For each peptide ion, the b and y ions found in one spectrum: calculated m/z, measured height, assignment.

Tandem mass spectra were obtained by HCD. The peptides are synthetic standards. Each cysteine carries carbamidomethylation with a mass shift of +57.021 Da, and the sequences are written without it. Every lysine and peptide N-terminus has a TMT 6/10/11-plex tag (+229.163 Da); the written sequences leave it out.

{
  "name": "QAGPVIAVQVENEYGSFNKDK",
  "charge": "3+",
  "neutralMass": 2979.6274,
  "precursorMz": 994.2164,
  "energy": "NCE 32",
  "ions": [[120.081,2.0,"imm. F"],[358.229,49.0,"b(1)"],[376.276,100.0,"y(1)"],[424.784,6.0,"y(3) 2+"],[429.266,37.0,"b(2)"],[481.805,6.0,"y(4) 2+"],[486.287,32.0,"b(3)"],[491.303,13.0,"y(2)"],[555.340,8.0,"y(5) 2+"],[598.856,11.0,"y(6) 2+"],[627.366,21.0,"y(7) 2+"],[682.409,48.0,"b(5)"],[708.898,37.0,"y(8) 2+"],[773.419,7.0,"y(9) 2+"],[795.493,51.0,"b(6)"],[830.441,23.0,"y(10) 2+"],[848.561,7.0,"y(3)"],[866.530,56.0,"b(7)"],[894.962,13.0,"y(11) 2+"],[944.496,24.0,"y(12) 2+"],[965.598,46.0,"b(8)"],[1008.526,17.0,"y(13) 2+"],[1058.060,11.0,"y(14) 2+"],[1109.672,11.0,"y(5)"],[1150.120,10.0,"y(16) 2+"],[1192.725,13.0,"b(10)"],[1196.704,13.0,"y(6)"],[1245.673,5.0,"b(19) 2+"],[1248.181,11.0,"y(18) 2+"],[1253.725,35.0,"y(7)"],[1276.692,14.0,"y(19) 2+"],[1303.187,31.0,"b(20) 2+"],[1312.210,23.0,"y(20) 2+"],[1321.768,13.0,"b(11)"],[1416.789,20.0,"y(8)"],[1545.831,10.0,"y(9)"],[1564.853,9.0,"b(13)"],[1659.874,9.0,"y(10)"],[1788.917,10.0,"y(11)"]]
}

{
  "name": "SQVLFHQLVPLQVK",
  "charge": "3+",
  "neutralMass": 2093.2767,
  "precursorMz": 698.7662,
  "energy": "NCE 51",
  "ions": [[317.202,14.0,"b(1)"],[376.276,28.0,"y(1)"],[445.261,68.0,"b(2)"],[471.274,3.0,"b(6) 2+"],[475.344,15.0,"y(2)"],[535.303,2.0,"b(7) 2+"],[544.329,100.0,"b(3)"],[603.403,8.0,"y(3)"],[657.413,95.0,"b(4)"],[716.487,4.0,"y(4)"],[804.482,41.0,"b(5)"],[813.540,6.0,"y(5)"],[941.541,2.0,"b(6)"]]
}

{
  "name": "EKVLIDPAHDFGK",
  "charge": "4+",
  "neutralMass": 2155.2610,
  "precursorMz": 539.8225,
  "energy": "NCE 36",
  "ions": [[358.739,2.0,"b(2) 2+"],[376.276,12.0,"y(1)"],[408.273,7.0,"b(3) 2+"],[416.729,23.0,"y(5) 2+"],[433.297,20.0,"y(2)"],[452.248,3.0,"y(6) 2+"],[464.815,13.0,"b(4) 2+"],[487.966,2.0,"b(9) 3+"],[500.774,17.0,"y(7) 2+"],[521.357,10.0,"b(5) 2+"],[526.308,16.0,"b(10) 3+"],[578.871,100.0,"b(6) 2+"],[580.366,31.0,"y(3)"],[627.397,11.0,"b(7) 2+"],[662.916,29.0,"b(8) 2+"],[695.393,30.0,"y(4)"],[731.445,3.0,"b(9) 2+"],[832.451,2.0,"y(5)"]]
}

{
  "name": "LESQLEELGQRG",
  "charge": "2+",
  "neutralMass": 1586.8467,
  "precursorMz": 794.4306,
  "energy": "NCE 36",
  "ions": [[232.140,15.0,"y(2)"],[343.254,96.0,"b(1)"],[360.199,11.0,"y(3)"],[417.220,27.0,"y(4)"],[472.297,98.0,"b(2)"],[530.305,98.0,"y(5)"],[559.329,28.0,"b(3)"],[659.347,65.0,"y(6)"],[687.387,100.0,"b(4)"],[756.915,35.0,"b(11) 2+"],[788.390,27.0,"y(7)"],[800.472,64.0,"b(5)"],[901.474,43.0,"y(8)"],[929.514,88.0,"b(6)"],[1029.532,22.0,"y(9)"],[1058.557,98.0,"b(7)"],[1116.564,83.0,"y(10)"],[1171.641,26.0,"b(8)"],[1228.662,21.0,"b(9)"],[1245.607,80.0,"y(11)"],[1356.721,6.0,"b(10)"]]
}

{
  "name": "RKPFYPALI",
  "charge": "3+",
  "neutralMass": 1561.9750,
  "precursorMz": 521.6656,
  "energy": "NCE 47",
  "ions": [[132.102,50.0,"y(1)"],[245.186,27.0,"y(2)"],[372.268,30.0,"b(2) 2+"],[386.271,49.0,"b(1)"],[420.795,10.0,"b(3) 2+"],[494.329,100.0,"b(4) 2+"],[575.860,88.0,"b(5) 2+"],[624.387,74.0,"b(6) 2+"],[659.905,17.0,"b(7) 2+"],[1150.714,9.0,"b(5)"]]
}

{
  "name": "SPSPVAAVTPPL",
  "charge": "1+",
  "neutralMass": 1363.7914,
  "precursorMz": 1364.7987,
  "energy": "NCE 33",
  "ions": [[229.155,9.0,"y(2)"],[317.202,20.0,"b(1)"],[326.207,25.0,"y(3)"],[427.255,4.0,"y(4)"],[501.287,23.0,"b(3)"],[697.408,31.0,"b(5)"],[768.445,49.0,"b(6)"],[839.482,85.0,"b(7)"],[938.551,88.0,"b(8)"],[1039.599,100.0,"b(9)"],[1048.604,1.0,"y(11)"],[1136.651,1.0,"b(10)"]]
}